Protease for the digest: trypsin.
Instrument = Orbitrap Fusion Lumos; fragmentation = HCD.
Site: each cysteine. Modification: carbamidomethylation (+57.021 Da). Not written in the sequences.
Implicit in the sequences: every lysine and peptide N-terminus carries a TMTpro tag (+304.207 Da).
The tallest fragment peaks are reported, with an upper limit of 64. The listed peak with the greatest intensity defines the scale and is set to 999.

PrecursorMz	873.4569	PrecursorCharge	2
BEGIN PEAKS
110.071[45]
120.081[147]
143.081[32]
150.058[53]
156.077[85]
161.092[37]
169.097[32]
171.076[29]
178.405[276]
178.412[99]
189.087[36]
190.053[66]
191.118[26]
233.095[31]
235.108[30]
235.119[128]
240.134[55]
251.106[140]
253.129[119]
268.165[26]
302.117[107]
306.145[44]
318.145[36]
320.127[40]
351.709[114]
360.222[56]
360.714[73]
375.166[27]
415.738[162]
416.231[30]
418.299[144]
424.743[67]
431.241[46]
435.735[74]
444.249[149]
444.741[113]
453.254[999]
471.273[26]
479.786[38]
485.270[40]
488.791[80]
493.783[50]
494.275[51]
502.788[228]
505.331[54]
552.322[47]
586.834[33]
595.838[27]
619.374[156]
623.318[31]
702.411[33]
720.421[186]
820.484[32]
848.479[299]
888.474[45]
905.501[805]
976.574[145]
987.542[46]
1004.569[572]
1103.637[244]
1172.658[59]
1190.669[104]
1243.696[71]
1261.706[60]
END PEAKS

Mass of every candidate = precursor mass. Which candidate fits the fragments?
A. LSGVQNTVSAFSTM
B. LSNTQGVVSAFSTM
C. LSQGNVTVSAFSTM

B, sequence LSNTQGVVSAFSTM.

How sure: confident
Fragment assignments:
b6	905.501
b7	1004.569
b5	848.479
b8	1103.637
b4	720.421
b3	619.374
Imm-F	120.081
a7	976.574
b1	418.299
y2	251.106
b9	1190.669
b10-H2O	1243.696
b10	1261.706
b9-H2O	1172.658
b2	505.331
y1	150.058
b7-NH3	987.542
b6-NH3	888.474
int(SAF)	306.145
y3-H2O	320.127
int(ST-CO)	161.092
int(ST)	189.087
b4-H2O	702.411
a5	820.484
y2-H2O	233.095
int(FS)	235.108
int(ST-H2O)	171.076